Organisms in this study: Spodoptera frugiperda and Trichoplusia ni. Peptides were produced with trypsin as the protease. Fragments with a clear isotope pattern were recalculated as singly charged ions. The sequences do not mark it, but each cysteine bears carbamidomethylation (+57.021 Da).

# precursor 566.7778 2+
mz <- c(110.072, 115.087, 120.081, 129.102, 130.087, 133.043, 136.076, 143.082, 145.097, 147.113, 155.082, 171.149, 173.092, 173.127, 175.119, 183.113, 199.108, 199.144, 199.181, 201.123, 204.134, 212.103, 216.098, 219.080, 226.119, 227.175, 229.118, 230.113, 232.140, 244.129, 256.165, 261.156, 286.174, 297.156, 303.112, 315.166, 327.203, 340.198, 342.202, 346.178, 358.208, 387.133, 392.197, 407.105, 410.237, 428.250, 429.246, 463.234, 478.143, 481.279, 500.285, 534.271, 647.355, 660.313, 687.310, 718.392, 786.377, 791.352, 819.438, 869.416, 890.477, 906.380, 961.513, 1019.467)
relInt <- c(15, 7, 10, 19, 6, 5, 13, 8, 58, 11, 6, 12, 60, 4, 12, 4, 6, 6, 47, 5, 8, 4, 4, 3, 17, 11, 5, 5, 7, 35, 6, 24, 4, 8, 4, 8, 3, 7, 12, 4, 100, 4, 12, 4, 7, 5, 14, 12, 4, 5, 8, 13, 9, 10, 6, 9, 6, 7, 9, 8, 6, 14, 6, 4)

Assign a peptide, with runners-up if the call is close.
ILDMCAAPGGK (0.99)

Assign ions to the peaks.
mz,ion
358.208,y4
199.181,a2
244.129,y3-NH3
261.156,y3
129.102,y1-H2O
226.119,internal APG
906.380,y9
429.246,y5
342.202,b3
227.175,b2
147.113,y1
660.313,y7
500.285,y6
297.156,internal AAPG
143.082,internal AA
204.134,y2
791.352,y8
115.087,internal AA-CO
340.198,y4-H2O
130.087,y1-NH3
155.082,internal PG
133.043,immonium C(cam)
229.118,internal LD
201.123,internal LD-CO
303.112,internal CAA
407.105,internal DMC
212.103,internal PGG
1019.467,y10
478.143,internal DMCA

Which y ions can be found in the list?
y1, y2, y3, y4, y5, y6, y7, y8, y9 and y10.

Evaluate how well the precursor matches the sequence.
Error in ppm: -0.5 (calculated m/z 566.7781).

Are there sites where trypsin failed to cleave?
Zero.

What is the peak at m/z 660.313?
m/z 660.313 corresponds to y7, i.e. the last 7 residues (CAAPGGK), charge 1+.